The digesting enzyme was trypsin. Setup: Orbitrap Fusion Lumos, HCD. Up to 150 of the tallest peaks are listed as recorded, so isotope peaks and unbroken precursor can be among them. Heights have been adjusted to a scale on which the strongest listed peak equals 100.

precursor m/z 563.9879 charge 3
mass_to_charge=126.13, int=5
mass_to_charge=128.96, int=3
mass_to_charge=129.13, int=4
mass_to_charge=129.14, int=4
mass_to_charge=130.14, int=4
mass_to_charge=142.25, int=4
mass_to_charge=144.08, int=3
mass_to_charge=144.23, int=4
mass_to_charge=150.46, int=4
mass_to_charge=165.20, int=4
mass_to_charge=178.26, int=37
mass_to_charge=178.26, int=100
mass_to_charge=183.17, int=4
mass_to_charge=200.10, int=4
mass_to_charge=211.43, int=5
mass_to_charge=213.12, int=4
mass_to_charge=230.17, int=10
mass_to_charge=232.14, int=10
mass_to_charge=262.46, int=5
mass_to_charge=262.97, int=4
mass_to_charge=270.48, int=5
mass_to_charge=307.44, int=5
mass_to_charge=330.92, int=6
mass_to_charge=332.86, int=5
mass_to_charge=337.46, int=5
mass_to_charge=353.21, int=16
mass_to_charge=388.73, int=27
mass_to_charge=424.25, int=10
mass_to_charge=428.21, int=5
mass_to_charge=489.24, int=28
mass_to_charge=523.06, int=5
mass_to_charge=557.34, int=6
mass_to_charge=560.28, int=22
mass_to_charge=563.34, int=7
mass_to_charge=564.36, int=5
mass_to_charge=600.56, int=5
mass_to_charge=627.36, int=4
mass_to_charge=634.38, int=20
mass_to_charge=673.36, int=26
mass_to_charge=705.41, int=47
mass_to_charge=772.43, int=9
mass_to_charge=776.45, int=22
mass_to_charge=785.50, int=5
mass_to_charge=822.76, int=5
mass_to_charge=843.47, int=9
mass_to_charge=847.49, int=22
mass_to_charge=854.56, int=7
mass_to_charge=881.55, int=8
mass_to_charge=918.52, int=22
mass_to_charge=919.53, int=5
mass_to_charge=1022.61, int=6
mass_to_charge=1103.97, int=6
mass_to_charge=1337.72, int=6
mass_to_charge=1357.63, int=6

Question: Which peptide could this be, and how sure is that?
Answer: [TMT6plex]-GLYAAAAAVLAGAEGR, high, 99%

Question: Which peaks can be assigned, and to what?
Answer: reporter ion at 126.13 | reporter ion at 129.13 | reporter ion at 129.14 | reporter ion at 130.14 | int(AGA) at 200.10 | cleaved tag at 230.17 | y2 at 232.14 | y5 at 489.24 | y6 at 560.28 | b4 at 634.38 | y7 at 673.36 | b5 at 705.41 | y8 at 772.43 | b6 at 776.45 | y9 at 843.47 | b7 at 847.49 | b8 at 918.52 | b8 M+1 at 919.53

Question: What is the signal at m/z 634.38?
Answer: The peak at m/z 634.38 belongs to b4, i.e. the first 4 residues (GLYA), charge 1+.

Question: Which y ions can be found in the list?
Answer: y2, y5, y6, y7, y8 and y9.

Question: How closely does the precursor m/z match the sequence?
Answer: Using the theoretical m/z of 563.9877, one obtains an error of +0.4 ppm.

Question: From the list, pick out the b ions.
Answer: b4, b5, b6, b7 and b8.